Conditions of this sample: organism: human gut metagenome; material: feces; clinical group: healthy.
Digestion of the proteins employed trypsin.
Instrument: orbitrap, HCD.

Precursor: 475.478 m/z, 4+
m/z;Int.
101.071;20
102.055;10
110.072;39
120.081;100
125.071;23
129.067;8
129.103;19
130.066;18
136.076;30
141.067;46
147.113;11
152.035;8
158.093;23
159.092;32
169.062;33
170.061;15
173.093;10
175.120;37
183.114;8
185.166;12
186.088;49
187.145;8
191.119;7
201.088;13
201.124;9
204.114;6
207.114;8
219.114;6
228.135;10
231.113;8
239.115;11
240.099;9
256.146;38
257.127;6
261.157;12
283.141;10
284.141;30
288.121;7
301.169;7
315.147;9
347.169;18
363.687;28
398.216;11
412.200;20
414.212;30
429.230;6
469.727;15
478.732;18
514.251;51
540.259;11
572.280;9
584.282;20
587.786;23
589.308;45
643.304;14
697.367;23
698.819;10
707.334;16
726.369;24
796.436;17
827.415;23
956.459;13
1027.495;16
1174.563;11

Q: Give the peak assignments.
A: 175.120 -> y1, 347.169 -> y3, 159.092 -> y4+++, 589.308 -> y5, 726.369 -> y6, 363.687 -> y6++, 827.415 -> y7, 414.212 -> y7++, 956.459 -> y8, 478.732 -> y8++, 1027.495 -> y9, 514.251 -> y9++, 1174.563 -> y10, 587.786 -> y10++, 186.088 -> b2, 283.141 -> b3, 572.280 -> y5-NH3, 469.727 -> y8-H2O++, 643.304 -> y11-NH3++, 169.062 -> b2-NH3, 707.334 -> b6-H2O, 158.093 -> a2, 173.093 -> int(AE-CO), 191.119 -> int(FA-CO), 201.088 -> int(AE), 219.114 -> int(FA), 239.115 -> int(TH), 256.146 -> int(PW-CO), 257.127 -> int(QQ), 284.141 -> int(PW), 315.147 -> int(WQ), 412.200 -> int(PWQ), 540.259 -> int(PWQQ), 101.071 -> Imm-Q, 102.055 -> Imm-E, 110.072 -> Imm-H, 120.081 -> Imm-F

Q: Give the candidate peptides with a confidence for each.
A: ANPWQQFAETHNKGDR
Estimated confidence: 0.99